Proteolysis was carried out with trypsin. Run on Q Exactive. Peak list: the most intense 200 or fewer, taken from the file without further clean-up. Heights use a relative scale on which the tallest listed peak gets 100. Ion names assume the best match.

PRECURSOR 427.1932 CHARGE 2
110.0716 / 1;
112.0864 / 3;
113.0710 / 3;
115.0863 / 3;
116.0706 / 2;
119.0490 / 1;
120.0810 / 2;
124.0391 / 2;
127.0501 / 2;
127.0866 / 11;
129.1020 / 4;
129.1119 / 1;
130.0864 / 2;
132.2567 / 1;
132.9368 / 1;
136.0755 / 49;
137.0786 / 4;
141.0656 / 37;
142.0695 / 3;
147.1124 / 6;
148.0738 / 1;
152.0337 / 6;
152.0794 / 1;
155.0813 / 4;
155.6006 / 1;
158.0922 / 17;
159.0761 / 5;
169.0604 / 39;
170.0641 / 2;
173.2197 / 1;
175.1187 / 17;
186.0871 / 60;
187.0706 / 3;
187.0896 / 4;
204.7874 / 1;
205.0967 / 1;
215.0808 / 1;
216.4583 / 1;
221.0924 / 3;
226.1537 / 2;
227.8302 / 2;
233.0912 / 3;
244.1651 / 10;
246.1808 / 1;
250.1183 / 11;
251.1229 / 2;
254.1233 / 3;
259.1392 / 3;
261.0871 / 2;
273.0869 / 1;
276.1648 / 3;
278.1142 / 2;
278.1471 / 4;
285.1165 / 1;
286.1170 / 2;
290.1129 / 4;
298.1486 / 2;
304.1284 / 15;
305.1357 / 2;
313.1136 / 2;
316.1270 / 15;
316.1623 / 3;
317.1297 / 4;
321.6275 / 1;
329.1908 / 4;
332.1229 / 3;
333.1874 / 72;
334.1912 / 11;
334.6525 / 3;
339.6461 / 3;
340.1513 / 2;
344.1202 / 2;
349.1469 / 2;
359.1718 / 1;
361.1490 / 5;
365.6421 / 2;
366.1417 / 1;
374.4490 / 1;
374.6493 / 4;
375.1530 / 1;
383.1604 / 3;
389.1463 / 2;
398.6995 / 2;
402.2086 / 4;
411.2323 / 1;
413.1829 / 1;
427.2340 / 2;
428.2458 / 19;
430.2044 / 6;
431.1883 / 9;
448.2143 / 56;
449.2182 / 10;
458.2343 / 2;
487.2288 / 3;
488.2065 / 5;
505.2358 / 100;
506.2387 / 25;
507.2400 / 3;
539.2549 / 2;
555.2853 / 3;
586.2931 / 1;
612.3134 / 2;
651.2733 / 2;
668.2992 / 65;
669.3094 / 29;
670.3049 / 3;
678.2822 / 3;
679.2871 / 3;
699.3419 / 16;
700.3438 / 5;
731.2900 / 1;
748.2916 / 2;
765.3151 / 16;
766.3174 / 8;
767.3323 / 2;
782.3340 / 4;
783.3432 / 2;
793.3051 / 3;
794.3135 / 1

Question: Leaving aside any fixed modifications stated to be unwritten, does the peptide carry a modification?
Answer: Yes, the peptide has deamidation on N5.

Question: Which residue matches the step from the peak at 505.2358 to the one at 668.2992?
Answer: The observed gap, 163.0634, agrees with the residue mass of tyrosine (Y), 163.0633.

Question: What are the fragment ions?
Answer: 175.1187 is y1; 276.1648 is y2; 333.1874 is y3; 448.2143 is y4; 505.2358 is y5; 668.2992 is y6; 334.6525 is y6^2+; 782.3340 is y7; 186.0871 is b2; 349.1469 is b3; 259.1392 is y2-NH3; 316.1623 is y3-NH3; 430.2044 is y4-H2O; 431.1883 is y4-NH3; 487.2288 is y5-H2O; 488.2065 is y5-NH3; 651.2733 is y6-NH3; 765.3151 is y7-NH3; 383.1604 is y7-NH3^2+; 169.0604 is b2-NH3; 332.1229 is b3-NH3; 389.1463 is b4-NH3; 158.0922 is a2; 141.0656 is internal GT-H2O; 159.0761 is internal GT; 221.0924 is internal YG; 250.1183 is internal NY-CO; 278.1142 is internal NY; 112.0864 is imm(R-NH3); 129.1119 is imm(R); 136.0755 is imm(Y); 137.0786 is imm(Y) 13C; 142.0695 is internal GT-H2O 13C; 170.0641 is b2-NH3 13C; 187.0896 is b2 13C; 251.1229 is internal NY-CO 13C; 334.1912 is y3 13C; 449.2182 is y4 13C; 506.2387 is y5 13C; 507.2400 is y5 13C2; 766.3174 is y7-NH3 13C; 783.3432 is y7 13C

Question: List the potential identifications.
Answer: ANYGN[Deamidated]GTR, 99%

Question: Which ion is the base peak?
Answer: Identity of m/z 505.2358: y5 - the last 5 residues (GNGTR), charge 1+.

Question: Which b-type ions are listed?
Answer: b2 and b3.